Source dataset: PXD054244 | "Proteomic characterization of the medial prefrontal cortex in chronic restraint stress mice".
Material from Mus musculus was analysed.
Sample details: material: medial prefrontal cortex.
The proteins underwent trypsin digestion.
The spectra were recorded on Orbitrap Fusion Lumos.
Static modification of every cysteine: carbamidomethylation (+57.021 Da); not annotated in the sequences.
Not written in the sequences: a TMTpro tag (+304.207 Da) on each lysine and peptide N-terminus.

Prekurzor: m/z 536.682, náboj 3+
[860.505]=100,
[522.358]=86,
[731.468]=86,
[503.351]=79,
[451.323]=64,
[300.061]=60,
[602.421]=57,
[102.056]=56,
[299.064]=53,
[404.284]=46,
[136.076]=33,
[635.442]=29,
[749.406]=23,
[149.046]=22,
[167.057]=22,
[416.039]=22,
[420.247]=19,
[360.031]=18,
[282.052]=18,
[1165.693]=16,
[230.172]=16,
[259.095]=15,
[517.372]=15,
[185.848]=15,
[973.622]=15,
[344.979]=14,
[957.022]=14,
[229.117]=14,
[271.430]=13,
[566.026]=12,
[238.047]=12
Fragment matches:
| m/z | ion |
|---|---|
| 451.32 | y1 |
| 522.36 | y2 |
| 635.44 | y3 |
| 404.28 | b1 |
| 503.35 | b2 |
| 602.42 | b3 |
| 731.47 | b4 |
| 860.51 | b5 |
| 229.12 | int. VE |
| 259.10 | int. EE |
| 102.06 | Imm-E |
Assignment: VVVEELLAK 99%
Mods: only the fixed ones
Theoretical neutral mass: 1607.0155 Da
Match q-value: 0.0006
Protein: Serine/threonine-protein phosphatase 6 regulatory ankyrin repeat subunit B (Ankrd44, B2RXR6)
Protein's organism: Mus musculus
Order not fixed by the main ion series: none